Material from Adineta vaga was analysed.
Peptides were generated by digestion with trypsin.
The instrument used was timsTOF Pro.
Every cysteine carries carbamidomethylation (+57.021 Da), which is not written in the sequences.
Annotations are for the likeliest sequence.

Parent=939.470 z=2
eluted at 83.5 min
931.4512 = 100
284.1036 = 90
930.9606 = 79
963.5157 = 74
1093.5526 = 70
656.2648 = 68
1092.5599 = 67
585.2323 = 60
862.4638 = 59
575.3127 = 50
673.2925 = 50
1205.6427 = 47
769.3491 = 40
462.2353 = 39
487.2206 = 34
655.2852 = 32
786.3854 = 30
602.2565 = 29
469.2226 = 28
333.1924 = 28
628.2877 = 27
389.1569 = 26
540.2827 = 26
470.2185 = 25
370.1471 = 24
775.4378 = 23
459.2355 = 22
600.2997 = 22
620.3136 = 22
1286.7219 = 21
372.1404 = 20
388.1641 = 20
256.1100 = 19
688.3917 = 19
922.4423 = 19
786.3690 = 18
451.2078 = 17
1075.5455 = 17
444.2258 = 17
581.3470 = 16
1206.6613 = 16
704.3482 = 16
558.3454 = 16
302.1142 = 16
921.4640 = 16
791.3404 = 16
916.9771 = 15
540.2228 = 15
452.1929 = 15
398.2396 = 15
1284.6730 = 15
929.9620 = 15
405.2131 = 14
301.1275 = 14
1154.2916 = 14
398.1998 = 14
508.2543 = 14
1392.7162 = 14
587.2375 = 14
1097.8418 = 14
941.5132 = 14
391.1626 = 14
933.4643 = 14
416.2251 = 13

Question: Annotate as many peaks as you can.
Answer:
| m/z | ion |
|---|---|
| 284.10 | b2-NH3 |
| 301.13 | b2 |
| 333.19 | y2 |
| 370.15 | b3-H2O |
| 388.16 | b3 |
| 444.23 | y3-H2O |
| 459.24 | a4 |
| 462.24 | y3 |
| 469.22 | b4-H2O |
| 487.22 | b4 |
| 575.31 | y4 |
| 688.39 | y5 |
| 775.44 | y6 |
| 862.46 | y7 |
| 930.96 | precursor-NH3(2+) |

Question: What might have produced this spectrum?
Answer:
  WNSVEALESSSILEWK [0.99]

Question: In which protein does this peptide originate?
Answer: CBS domain-containing protein (XAT740_LOCUS2220, A0A813RQT3, Adineta ricciae), residues 109 to 124.

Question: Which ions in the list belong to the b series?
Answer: b2, b3 and b4.

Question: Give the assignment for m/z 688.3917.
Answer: That's y5 at m/z 688.3917, in other words the last 5 residues (ILEWK), charge 1+.